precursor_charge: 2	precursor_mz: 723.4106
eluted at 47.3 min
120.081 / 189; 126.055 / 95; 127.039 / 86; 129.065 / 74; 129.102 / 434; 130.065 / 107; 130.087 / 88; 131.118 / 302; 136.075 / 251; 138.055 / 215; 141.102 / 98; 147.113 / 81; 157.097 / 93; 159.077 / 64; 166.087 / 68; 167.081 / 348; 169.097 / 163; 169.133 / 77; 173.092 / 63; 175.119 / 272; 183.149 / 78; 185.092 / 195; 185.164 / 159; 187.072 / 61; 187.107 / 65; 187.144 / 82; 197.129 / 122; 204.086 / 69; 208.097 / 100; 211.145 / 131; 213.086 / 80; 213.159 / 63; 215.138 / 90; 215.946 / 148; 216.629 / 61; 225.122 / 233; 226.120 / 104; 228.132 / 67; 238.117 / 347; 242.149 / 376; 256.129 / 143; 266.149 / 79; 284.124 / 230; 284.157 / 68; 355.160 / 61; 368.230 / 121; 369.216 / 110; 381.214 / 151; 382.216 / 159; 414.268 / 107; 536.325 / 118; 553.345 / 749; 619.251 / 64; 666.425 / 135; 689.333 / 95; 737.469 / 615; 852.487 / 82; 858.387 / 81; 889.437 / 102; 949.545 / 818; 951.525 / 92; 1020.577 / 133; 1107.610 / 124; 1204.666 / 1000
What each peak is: [(141.102, "internal AP-CO"), (157.097, "internal PS-CO"), (159.077, "internal SA"), (167.081, "internal PS-H2O"), (169.097, "internal AP"), (175.119, "y_1"), (183.149, "internal IP-CO"), (185.092, "internal PS"), (187.072, "internal DA"), (211.145, "internal IP"), (213.086, "internal PD"), (225.122, "b_2-NH3"), (226.120, "internal QP"), (238.117, "internal PSA-H2O"), (242.149, "b_2"), (256.129, "internal PSA"), (266.149, "internal PAP"), (284.124, "internal APD"), (355.160, "internal APDA"), (368.230, "y_3-NH3"), (536.325, "y_5-NH3"), (553.345, "y_5"), (666.425, "y_6"), (737.469, "y_7"), (852.487, "y_8"), (949.545, "y_9"), (1020.577, "y_10"), (1107.610, "y_11"), (1204.666, "y_12")]
First choice: IQPSAPDAIPAPIR (99%)
Mods: none
Molecular formula: C65H108N18O19
Monoisotopic mass: 1444.8038 Da
Precursor error: +2.0 ppm
Explained intensity: 63%
Bonds covered: 9 of 13
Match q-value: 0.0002
Cleavage: one end was not made by the enzyme
Order not fixed by the main ion series: I1-Q2, P10-I13

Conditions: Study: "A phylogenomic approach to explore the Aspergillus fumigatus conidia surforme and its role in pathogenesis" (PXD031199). Recorded for this sample: material: conidial surface peptides (trypsin shaving); medium: potato dextrose agar. For digestion, trypsin was used. Note that the instrument was Q Exactive HF.